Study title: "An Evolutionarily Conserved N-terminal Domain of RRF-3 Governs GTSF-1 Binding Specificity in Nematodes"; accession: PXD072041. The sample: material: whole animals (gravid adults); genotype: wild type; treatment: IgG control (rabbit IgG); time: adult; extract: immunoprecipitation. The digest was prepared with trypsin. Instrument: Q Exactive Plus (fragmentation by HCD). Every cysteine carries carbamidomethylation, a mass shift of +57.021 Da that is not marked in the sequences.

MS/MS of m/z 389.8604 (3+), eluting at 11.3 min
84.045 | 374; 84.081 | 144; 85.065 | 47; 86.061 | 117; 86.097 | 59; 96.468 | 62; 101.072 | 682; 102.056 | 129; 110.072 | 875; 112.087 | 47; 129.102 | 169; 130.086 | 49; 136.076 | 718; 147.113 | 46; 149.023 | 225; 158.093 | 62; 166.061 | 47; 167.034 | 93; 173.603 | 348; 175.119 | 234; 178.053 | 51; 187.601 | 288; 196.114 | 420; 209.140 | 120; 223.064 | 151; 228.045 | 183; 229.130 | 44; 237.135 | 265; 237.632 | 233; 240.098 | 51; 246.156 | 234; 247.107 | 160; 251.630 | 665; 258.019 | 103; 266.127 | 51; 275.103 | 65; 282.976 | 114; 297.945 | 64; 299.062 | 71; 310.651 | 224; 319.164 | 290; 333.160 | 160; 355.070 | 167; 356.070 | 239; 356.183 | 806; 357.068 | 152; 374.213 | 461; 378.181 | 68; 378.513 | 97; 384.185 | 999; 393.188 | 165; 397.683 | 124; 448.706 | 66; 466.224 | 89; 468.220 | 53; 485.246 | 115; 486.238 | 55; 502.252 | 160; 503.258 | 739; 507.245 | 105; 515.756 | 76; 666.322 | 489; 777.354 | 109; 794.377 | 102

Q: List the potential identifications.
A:
1) HVHQYEQAR (prob. 0.99)

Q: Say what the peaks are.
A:
mz,ion
84.05,E-18 immonium
101.07,Q immonium
102.06,E immonium
110.07,H immonium
112.09,R-17 immonium
136.08,Y immonium
158.09,y1-17
175.12,y1
187.60,b3^2
209.14,a2
229.13,y2-17
237.14,b2
246.16,y2
251.63,b4^2
266.13,internal-HQ
333.16,b5^2
356.18,b3-18
374.21,y3
384.19,prec-17^3
397.68,b6^2
466.22,y7^2
485.25,y4-18
502.25,b4
503.26,y4
507.25,y8-17^2
515.76,y8^2
666.32,y5
777.35,y6-17
794.38,y6